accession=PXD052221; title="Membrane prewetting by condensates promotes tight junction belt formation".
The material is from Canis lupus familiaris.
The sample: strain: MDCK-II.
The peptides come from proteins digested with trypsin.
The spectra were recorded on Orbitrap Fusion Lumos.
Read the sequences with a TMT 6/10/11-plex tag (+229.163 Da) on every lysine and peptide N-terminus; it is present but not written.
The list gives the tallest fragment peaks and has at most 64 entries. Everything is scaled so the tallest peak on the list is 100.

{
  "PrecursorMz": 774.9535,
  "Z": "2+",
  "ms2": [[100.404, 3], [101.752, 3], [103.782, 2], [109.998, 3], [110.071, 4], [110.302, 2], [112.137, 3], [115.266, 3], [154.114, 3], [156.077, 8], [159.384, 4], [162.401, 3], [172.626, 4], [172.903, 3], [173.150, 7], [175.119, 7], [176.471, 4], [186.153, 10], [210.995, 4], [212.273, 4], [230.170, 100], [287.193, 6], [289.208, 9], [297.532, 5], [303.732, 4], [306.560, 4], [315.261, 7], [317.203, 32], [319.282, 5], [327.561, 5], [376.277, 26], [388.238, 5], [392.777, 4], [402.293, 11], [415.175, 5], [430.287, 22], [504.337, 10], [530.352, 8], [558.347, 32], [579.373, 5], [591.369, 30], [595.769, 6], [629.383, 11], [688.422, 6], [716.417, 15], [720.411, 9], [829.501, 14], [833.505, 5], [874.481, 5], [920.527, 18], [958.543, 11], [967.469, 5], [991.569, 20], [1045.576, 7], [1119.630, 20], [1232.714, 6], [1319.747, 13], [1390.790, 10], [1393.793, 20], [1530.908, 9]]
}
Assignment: SIQASLESQK (0.99)
Formula: C61[13C]8H119N15[15N]2O22
Theoretical neutral mass: 1547.8925 Da
Mass error: -0.0 ppm
Share of listed intensity explained: 67%
Bond coverage: 9 of 9
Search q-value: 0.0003
Order not shown by the fragments: none
Identified fragments:
230.170 cleaved tag
289.208 a1
317.203 b1
376.277 y1
402.293 a2
430.287 b2
504.337 y2
530.352 a3
558.347 b3
591.369 y3
629.383 b4
688.422 a5
716.417 b5
720.411 y4
829.501 b6
920.527 y6
958.543 b7
991.569 y7
1045.576 b8
1119.630 y8
1232.714 y9